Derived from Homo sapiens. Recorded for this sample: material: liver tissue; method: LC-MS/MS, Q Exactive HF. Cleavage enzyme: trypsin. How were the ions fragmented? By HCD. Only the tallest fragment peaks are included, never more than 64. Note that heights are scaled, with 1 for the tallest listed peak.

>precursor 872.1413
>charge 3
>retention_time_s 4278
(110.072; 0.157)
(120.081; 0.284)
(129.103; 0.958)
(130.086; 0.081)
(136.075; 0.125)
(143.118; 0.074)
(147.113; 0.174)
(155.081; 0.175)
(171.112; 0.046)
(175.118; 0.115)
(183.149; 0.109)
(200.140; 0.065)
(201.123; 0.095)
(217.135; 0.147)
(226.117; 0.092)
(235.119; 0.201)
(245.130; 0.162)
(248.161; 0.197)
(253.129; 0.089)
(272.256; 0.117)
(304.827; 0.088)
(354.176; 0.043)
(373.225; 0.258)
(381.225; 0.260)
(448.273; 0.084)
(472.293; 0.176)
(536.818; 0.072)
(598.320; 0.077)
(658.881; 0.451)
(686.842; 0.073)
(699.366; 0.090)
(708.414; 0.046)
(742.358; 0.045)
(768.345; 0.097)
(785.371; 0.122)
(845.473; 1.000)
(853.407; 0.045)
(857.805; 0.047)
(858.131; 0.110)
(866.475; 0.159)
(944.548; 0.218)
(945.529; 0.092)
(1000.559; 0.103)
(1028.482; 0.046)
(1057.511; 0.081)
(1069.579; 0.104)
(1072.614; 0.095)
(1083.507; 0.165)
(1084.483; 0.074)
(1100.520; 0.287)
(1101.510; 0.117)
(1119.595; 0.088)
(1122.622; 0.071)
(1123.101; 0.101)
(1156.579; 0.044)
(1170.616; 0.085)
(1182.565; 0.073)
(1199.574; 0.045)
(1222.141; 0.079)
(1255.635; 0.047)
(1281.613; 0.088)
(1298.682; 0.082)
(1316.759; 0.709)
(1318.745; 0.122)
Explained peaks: 845.473 y8, 129.103 y1-H2O, 1316.759 y12, 658.881 y12 2+, 1100.520 b10, 120.081 Imm-F, 373.225 int(PFK), 944.548 y9, 248.161 y2, 472.293 int(VPFK), 155.081 int(PG), 147.113 y1, 1083.507 b10-NH3, 245.130 int(PF), 866.475 p-NH3 3+, 217.135 int(PF-CO), 785.371 b7, 1000.559 y19 2+, 768.345 b7-NH3, 201.123 int(LS), 226.117 b2-NH3, 1281.613 b12-NH3, 448.273 y4, 1298.682 b12, 130.086 y1-NH3, 1222.141 y23 2+, 598.320 int(PGKDTV), 143.118 int(GL-CO), 1182.565 b11-NH3, 536.818 y10 2+, 1122.622 y21 2+, 171.112 int(GL), 708.414 y13 2+, 1199.574 b11, 354.176 b3-NH3
Putative peptide: [Carbamyl]-KAQDEGLLSDVVPFKVPGKDTVTK [secure, 99%]
Modified residues: carbamylation on the N-terminus | Chemical formula: C116H192N30O38 | Calculated monoisotopic mass: 2613.4014 Da | Matched intensity: 71% | Bond coverage: 13 of 23 | Precursor neutral mass: 2613.402 Da | Residues the ladder does not order: A2-Q3, D4-E5, G6-L7, L8-D10, P13-F14, P17-D20, T21-V22